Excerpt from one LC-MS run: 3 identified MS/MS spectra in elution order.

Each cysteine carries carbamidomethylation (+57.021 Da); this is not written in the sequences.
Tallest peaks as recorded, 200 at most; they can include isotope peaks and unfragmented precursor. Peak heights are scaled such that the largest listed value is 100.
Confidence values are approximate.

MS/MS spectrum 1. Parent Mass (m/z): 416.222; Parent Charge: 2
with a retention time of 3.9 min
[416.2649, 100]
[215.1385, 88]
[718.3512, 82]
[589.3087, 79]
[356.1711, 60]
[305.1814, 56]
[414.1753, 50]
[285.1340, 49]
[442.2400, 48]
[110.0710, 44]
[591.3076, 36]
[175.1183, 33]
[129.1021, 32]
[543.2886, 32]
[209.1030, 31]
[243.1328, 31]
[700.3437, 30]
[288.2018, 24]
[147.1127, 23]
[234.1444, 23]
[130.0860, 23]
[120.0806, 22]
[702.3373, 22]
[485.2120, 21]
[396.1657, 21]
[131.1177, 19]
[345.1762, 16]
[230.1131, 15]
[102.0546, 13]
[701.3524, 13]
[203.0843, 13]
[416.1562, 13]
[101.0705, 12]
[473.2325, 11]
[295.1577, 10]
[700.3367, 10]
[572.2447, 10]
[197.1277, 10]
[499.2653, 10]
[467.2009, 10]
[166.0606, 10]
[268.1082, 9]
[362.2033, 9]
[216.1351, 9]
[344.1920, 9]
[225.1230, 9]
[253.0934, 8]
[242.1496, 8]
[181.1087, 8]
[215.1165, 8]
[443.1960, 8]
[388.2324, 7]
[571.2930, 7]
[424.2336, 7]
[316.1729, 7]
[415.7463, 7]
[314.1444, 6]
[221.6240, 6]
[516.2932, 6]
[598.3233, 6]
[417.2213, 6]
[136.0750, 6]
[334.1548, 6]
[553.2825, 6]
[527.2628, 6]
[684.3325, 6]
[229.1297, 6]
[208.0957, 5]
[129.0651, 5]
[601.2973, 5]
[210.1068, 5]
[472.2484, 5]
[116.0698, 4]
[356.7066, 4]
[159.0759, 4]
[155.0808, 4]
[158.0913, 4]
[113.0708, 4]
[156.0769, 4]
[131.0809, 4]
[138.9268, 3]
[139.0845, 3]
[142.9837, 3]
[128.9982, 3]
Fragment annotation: y1 +K = 147.1127 | y2 +S = 234.1444 | y3 +A = 305.1814 | y4 +H = 442.2400 | y4^2 = 221.6240 | y5 +F = 589.3087 | y5^2 = 295.1577 | y6 +E = 718.3512 | b2 +LE = 243.1328 | b4 +FH = 527.2628 | y1-H2O = 129.1021 | y1-NH3 = 130.0860 | y2-H2O = 216.1351 | y4-H2O = 424.2336 | y5-H2O = 571.2930 | y6-H2O = 700.3437 | b2-H2O = 225.1230 | a2 = 215.1385 | a3 = 362.2033 | a4 = 499.2653 | internal AS-CO = 131.0809 | internal AS = 159.0759 | internal HA-CO = 181.1087 | internal HA = 209.1030 | internal FH = 285.1340 | internal FHA = 356.1711 | internal EFH-H2O = 396.1657 | internal EFH = 414.1753 | internal EFHA = 485.2120 | E immonium = 102.0546 | H immonium = 110.0710 | F immonium = 120.0806 | internal HA isotope = 210.1068 | y6-H2O isotope = 701.3524
Top candidate: LEFHASK
Assignment confidence: high
Elemental formula: C38H58N10O11
Theoretical neutral mass: 830.4287 Da
Residues the ladder does not order: none

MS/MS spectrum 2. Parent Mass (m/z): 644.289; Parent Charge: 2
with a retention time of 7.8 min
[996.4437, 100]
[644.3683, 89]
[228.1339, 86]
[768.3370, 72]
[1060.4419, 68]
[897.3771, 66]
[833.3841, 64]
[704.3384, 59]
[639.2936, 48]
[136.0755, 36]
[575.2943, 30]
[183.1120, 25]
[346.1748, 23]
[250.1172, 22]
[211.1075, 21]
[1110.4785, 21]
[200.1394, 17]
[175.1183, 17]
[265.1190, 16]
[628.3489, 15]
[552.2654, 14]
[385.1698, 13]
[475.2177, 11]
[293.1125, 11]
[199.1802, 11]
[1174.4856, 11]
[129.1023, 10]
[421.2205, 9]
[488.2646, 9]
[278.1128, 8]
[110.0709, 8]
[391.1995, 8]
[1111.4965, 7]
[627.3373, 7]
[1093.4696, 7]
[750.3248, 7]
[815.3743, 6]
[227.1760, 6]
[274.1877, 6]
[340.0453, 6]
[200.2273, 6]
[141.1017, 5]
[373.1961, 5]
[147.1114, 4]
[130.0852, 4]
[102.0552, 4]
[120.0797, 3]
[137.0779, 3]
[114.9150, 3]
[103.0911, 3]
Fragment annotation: y1 +R = 175.1183 | y2 +V = 274.1877 | y3 +M(+15.99) = 421.2205 | y4 +M = 552.2654 | y5 +S = 639.2936 | y6 +E = 768.3370 | y7 +E = 897.3771 | y8 +Y = 1060.4419 | y9 +N = 1174.4856 | b2 +IN = 228.1339 | b3 +Y = 391.1995 | y4-CH4SO = 488.2646 | y5-CH4SO = 575.2943 | y6-CH4SO = 704.3384 | y6-H2O = 750.3248 | y7-CH4SO = 833.3841 | y8-CH4SO = 996.4437 | b2-NH3 = 211.1075 | a2 = 200.1394 | internal NY-CO = 250.1172 | internal YE-CO = 265.1190 | internal NY = 278.1128 | internal YE = 293.1125 | E immonium = 102.0552 | Y immonium = 136.0755 | Y immonium isotope = 137.0779
Top candidate: INYEESMM(+15.99)VR
Assignment confidence: fairly high
Alternatives: INYEESM(+15.99)MVR - very low
Too few site-determining ions to place the modification firmly.
Elemental formula: C53H86N14O19S2
Theoretical neutral mass: 1286.5635 Da
Residues the ladder does not order: none

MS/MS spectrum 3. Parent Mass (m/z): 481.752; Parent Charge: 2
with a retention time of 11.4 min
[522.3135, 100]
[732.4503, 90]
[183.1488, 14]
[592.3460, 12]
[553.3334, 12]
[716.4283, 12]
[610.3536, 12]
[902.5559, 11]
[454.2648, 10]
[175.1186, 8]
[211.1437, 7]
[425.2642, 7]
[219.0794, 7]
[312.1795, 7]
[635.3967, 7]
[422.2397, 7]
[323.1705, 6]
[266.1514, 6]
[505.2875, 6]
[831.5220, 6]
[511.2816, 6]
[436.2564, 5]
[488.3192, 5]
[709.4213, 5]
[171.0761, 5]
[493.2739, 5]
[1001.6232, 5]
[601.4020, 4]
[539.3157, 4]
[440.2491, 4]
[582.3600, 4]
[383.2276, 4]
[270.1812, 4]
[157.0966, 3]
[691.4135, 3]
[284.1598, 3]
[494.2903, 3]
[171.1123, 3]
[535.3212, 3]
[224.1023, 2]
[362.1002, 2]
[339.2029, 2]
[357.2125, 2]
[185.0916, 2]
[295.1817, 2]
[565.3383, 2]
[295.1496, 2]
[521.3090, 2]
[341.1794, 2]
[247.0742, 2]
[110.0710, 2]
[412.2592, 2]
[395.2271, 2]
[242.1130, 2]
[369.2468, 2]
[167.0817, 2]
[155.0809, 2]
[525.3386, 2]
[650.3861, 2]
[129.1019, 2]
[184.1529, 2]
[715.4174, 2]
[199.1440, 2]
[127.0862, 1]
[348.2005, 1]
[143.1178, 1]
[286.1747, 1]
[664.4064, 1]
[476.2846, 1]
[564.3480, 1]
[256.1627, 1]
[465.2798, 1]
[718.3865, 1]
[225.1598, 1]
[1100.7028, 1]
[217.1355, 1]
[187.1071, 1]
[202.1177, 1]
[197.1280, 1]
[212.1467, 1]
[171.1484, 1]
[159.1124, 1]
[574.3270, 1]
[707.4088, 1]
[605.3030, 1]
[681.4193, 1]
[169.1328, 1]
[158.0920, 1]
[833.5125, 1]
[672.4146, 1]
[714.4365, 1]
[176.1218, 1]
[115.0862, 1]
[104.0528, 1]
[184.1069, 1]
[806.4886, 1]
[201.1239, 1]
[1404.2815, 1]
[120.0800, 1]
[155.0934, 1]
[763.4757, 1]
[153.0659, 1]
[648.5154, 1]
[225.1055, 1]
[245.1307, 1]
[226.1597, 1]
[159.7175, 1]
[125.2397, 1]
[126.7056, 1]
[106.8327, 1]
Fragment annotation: y1 +R = 175.1186 | y4 +TLV = 488.3192 | y5 +I = 601.4020 | y6 +D = 716.4283 | b2 +DM = 247.0742 | b3 +D = 362.1002 | y1-NH3 = 158.0920 | a2 = 219.0794 | M immonium = 104.0528 | y1 isotope = 176.1218
Top candidate: DMDITLVR
Assignment confidence: fairly high
Elemental formula: C40H71N11O14S
Theoretical neutral mass: 961.4903 Da
Residues the ladder does not order: D1-M2, T5-V7

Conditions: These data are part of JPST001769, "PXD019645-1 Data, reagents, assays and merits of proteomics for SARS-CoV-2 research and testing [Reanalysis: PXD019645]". Proteins were proteolysed with trypsin. Measured on Orbitrap Fusion Lumos.